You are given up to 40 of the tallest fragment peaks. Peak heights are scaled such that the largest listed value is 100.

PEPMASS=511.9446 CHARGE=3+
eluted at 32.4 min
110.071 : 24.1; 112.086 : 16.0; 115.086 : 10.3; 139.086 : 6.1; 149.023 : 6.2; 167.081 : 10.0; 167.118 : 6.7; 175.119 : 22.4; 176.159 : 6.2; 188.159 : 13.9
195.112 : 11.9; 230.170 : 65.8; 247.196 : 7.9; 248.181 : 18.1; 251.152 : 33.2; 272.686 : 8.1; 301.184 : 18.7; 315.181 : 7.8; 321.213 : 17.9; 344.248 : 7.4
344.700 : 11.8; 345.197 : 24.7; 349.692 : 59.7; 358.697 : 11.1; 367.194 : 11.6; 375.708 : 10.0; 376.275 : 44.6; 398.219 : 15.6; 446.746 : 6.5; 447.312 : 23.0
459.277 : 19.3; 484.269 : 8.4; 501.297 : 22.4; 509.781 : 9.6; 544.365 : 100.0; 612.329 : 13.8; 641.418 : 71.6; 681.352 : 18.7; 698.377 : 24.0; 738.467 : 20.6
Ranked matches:
1. [+229.1629]-DRQS[+79.9663]PPPAK[+229.1629] | almost certain
Modifications: a TMT 6/10/11-plex tag on the N-terminus, phosphorylation on S4 and a TMT 6/10/11-plex tag on K9 | Elemental formula: C58[13C]8H111N16[15N]2O21P | Intensity explained: 71% | Cleavages seen: 8 of 8 | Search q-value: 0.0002 | Source protein: Zinc finger CCCH domain-containing protein 18 (ZC3H18, Q86VM9) | Measured neutral mass: 1532.812 Da | Order not fixed by the main ion series: none
Identified fragments: 112.086 [imm. R-NH3] | 167.118 [int(PP-CO)] | 195.112 [int(PP)] | 230.170 [cleaved tag] | 251.152 [b2²⁺] | 272.686 [y3²⁺] | 315.181 [b3²⁺] | 321.213 [y4²⁺] | 345.197 [b1] | 349.692 [b4-H3PO4²⁺] | 376.275 [y1] | 398.219 [b5-H3PO4²⁺] | 446.746 [b6-H3PO4²⁺] | 447.312 [y2] | 484.269 [b2-NH3] | 501.297 [b2] | 544.365 [y3] | 612.329 [b3-NH3] | 641.418 [y4] | 698.377 [b4-H3PO4] | 738.467 [y5]

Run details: The sample is from Homo sapiens. The digestion used trypsin. Instrument: Q Exactive.